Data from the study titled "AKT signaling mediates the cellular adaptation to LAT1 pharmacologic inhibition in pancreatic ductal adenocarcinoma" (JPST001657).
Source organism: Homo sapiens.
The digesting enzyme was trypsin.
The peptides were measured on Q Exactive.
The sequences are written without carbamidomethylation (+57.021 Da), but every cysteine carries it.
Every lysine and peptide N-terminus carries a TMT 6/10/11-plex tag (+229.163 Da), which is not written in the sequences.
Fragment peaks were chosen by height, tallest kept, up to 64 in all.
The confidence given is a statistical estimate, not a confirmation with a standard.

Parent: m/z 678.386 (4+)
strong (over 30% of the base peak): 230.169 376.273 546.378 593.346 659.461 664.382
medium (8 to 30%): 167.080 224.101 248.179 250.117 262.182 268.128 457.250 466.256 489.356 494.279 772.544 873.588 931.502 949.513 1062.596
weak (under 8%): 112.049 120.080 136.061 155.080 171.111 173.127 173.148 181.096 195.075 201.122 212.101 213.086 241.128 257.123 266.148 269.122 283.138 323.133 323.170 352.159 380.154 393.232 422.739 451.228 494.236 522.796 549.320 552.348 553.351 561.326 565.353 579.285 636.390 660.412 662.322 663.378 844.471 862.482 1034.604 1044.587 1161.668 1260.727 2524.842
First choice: YTVAPTSLVVS(ph)PGQQTLLGLK (near certain, 99%)
Modified residues: phosphorylation on S11
Formula: C115[13C]8H207N26[15N]2O37P
Matched intensity: 72%
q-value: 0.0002
Protein match: Transmembrane protein 209 (TMEM209, Q96SK2)
Protein positions: 88-108
Taxon: Homo sapiens
What each peak is:
155.080 int PG
171.111 int VA
173.127 int TV-CO
201.122 int TV
230.169 tag ion
257.123 int QQ
283.138 int PGQ
376.273 y1
393.232 b1
489.356 y2
494.279 b2
546.378 y3
565.353 y8++
593.346 b3
636.390 a4
659.461 y4
664.382 b4
772.544 y5
844.471 b6-H2O
862.482 b6
873.588 y6
931.502 b7-H2O
949.513 b7
1034.604 a8
1044.587 b8-H2O
1062.596 b8
1161.668 b9
1260.727 b10